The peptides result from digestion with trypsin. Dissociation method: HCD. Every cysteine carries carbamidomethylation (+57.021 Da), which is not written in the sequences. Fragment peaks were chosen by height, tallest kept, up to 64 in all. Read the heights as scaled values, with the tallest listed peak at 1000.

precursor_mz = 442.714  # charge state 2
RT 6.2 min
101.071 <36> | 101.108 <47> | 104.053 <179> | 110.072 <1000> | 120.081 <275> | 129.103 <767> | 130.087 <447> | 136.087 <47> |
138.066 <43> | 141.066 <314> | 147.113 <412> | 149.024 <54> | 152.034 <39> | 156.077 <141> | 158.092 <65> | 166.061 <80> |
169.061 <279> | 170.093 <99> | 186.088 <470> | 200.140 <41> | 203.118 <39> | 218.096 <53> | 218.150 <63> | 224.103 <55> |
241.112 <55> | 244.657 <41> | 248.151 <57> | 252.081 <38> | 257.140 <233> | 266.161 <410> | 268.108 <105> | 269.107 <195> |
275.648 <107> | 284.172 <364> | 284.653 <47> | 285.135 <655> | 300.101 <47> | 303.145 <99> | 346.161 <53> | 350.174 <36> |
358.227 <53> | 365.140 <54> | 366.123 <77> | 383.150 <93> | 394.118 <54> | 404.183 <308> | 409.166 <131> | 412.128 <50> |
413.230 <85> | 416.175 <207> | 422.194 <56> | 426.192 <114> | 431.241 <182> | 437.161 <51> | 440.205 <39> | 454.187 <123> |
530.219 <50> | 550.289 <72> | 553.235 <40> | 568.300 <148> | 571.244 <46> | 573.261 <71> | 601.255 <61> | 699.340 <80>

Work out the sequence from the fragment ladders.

With a charge of 2+, the precursor at m/z 442.714 amounts to 883.413 Da as a neutral molecule.

Beginning at water plus a proton (19.018), read the y ions from the C-terminus:
y1 147.113: +128.095 = K
y2 284.172: +137.059 = H
y3 431.241: +147.069 = F
y4 568.300: +137.059 = H
y5 699.340: +131.040 = M
Whole peptide (MH+) minus the last y ion: 185.08 = tentatively A + N, or G + Q, order unknown

b series | from N-terminus | start H+ (1.007):
b2 186.088: +185.081 = tentatively A + N, or G + Q, order unknown
b4 454.187: +268.099 = tentatively H + M, order unknown
b5 601.255: +147.068 = F
Delta (MH+ - H2O - last b): 265.16 = tentatively H + K, order unknown

The steps fix {185.081}MHFHK, where a mass stands for residues that they leave open.

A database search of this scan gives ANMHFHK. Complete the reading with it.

AN weighs 185.080, for the gap of 185.081.
Calculated mass 883.412 Da; observed 883.413 Da.

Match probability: 99%
Matched peaks: [(101.108, "imm(K)"), (104.053, "imm(M)"), (110.072, "imm(H)"), (120.081, "imm(F)"), (129.103, "y1-H2O"), (130.087, "y1-NH3"), (147.113, "y1"), (158.092, "a2"), (169.061, "b2-NH3"), (186.088, "b2"), (241.112, "internal MH-CO"), (257.140, "internal HF-CO"), (266.161, "y2-H2O"), (269.107, "internal MH"), (284.172, "y2"), (284.653, "y4++"), (285.135, "internal HF"), (300.101, "b3-NH3"), (350.174, "y5++"), (383.150, "internal NMH"), (413.230, "y3-H2O"), (416.175, "internal MHF"), (422.194, "internal HFH"), (426.192, "a4"), (431.241, "y3"), (437.161, "b4-NH3"), (454.187, "b4"), (530.219, "internal NMHF"), (550.289, "y4-H2O"), (553.235, "internal MHFH"), (568.300, "y4"), (573.261, "a5"), (601.255, "b5"), (699.340, "y5")]